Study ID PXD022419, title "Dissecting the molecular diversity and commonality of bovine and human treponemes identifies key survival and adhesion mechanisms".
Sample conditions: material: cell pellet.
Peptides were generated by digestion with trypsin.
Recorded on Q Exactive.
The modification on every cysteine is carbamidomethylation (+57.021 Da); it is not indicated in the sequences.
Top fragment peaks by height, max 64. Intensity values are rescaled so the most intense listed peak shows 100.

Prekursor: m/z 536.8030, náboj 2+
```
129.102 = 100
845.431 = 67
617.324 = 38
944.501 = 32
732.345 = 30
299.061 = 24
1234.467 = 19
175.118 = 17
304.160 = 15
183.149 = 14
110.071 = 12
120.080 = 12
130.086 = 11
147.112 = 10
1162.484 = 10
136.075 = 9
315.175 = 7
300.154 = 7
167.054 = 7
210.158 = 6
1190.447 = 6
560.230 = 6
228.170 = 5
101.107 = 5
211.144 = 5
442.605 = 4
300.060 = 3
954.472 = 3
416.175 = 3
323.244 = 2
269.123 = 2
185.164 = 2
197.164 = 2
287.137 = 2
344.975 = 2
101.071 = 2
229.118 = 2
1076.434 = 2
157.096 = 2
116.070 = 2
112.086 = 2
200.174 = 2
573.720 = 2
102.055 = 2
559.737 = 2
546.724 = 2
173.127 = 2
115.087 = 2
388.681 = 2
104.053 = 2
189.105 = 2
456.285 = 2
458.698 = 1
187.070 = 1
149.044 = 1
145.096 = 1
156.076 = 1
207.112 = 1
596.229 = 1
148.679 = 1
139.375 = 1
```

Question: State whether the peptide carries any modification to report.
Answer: No, none to report.

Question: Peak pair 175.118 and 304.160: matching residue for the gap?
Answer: The observed gap, 129.042, agrees with the residue mass of glutamate (E), 129.043.

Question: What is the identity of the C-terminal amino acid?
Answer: Arginine (R).

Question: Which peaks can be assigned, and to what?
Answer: a1 101.107; Imm-E 102.055; Imm-R-NH3 112.086; y1 175.118; int(DA) 187.070; a2 200.174; b2-H2O 210.158; b2-NH3 211.144; b2 228.170; int(ID) 229.118; y2-NH3 287.137; int(IDA) 300.154; y2 304.160; b3-H2O 323.244; y3-NH3 416.175; y5 617.324; y6 732.345; y7 845.431; y8 944.501

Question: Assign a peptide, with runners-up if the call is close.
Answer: KVIDALEER (0.99)

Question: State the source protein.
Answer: Alcohol dehydrogenase iron-type/glycerol dehydrogenase GldA domain-containing protein (HMPREF9195_00944, A0AA87NMD1, Treponema medium), residues 49 to 57.

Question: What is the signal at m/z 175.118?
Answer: The m/z 175.118 peak is y1, meaning the last residue (R), charge 1+.

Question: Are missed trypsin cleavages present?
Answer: Cleavage was missed after K1, for a total of 1.